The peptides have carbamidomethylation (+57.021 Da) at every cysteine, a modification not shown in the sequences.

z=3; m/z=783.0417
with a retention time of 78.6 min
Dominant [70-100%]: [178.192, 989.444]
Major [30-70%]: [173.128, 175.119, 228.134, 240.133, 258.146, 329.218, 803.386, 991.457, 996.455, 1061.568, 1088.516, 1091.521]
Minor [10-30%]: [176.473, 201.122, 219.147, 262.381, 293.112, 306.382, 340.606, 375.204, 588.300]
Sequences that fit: {"VTGVYELSLCHVADAGSPGMQR": 0.90}
Modifications: only the fixed ones; Molecular formula: C99H159N29O33S2; Bonds covered: 7 of 21; Neutral mass: 2346.103 Da; Residues the ladder does not order: V1-T2, V4-H11, A13-D14, A15-S17, P18-Q21
Annotated peaks:
  173.13 a2+
  175.12 y1+
  201.12 b2+
  240.13 b3-H2O+
  258.15 b3+
  293.11 int YE
  588.30 y5+
  803.39 y8+
  989.44 y10+
  1088.52 y11+

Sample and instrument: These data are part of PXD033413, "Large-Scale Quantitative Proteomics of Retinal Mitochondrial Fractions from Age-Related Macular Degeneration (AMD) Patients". Sampled organism(s): Homo sapiens. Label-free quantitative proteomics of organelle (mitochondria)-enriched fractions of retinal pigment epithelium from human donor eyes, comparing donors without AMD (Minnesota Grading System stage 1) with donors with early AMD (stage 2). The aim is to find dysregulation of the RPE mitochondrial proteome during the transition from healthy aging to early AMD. Sample conditions: material: retinal pigment epithelium, organelle-enriched fraction; clinical group: no AMD (Minnesota Grading System stage 1). Cleaved with trypsin. Spectra were acquired on Orbitrap Fusion Lumos.